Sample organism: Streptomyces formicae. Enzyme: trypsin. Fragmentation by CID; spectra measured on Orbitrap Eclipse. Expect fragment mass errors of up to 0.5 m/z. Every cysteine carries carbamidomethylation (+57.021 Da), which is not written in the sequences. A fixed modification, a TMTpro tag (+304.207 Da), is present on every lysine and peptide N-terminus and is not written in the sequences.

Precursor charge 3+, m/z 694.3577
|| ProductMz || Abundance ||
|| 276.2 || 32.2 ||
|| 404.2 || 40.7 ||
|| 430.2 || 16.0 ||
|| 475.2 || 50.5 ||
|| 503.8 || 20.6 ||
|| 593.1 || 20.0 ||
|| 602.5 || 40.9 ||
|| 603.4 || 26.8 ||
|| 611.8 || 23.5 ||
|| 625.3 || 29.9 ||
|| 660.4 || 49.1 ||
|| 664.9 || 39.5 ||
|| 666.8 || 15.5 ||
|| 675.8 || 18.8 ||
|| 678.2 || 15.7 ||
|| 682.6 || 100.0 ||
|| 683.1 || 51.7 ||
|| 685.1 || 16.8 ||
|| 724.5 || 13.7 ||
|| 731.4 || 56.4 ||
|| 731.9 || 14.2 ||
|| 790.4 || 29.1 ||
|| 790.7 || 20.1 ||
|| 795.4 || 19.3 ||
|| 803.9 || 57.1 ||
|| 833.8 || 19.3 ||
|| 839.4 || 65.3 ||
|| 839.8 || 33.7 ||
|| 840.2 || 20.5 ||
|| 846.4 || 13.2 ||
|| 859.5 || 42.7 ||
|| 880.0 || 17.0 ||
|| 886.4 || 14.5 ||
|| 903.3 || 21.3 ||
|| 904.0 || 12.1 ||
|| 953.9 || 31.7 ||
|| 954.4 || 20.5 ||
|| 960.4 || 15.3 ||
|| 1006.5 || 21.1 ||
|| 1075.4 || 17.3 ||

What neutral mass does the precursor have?
2080.051 Da, found by subtracting 1.00728 from the m/z and multiplying the difference by 3.

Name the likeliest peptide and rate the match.
1. IAIEQFDNDQQAQTR	0.99

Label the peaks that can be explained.
276.2 [y2] | 404.2 [y3] | 475.2 [y4] | 603.4 [y5] | 731.4 [y6] | 846.4 [y7] | 960.4 [y8] | 1075.4 [y9] | 611.8 [y10(2+)] | 602.5 [b3] | 859.5 [b5] | 430.2 [b5(2+)] | 1006.5 [b6] | 503.8 [b6(2+)] | 803.9 [b11(2+)] | 839.4 [b12(2+)] | 903.3 [b13(2+)] | 953.9 [b14(2+)] | 666.8 [y11-18(2+) or b9-18(2+)] | 675.8 [y11(2+) or b9(2+)]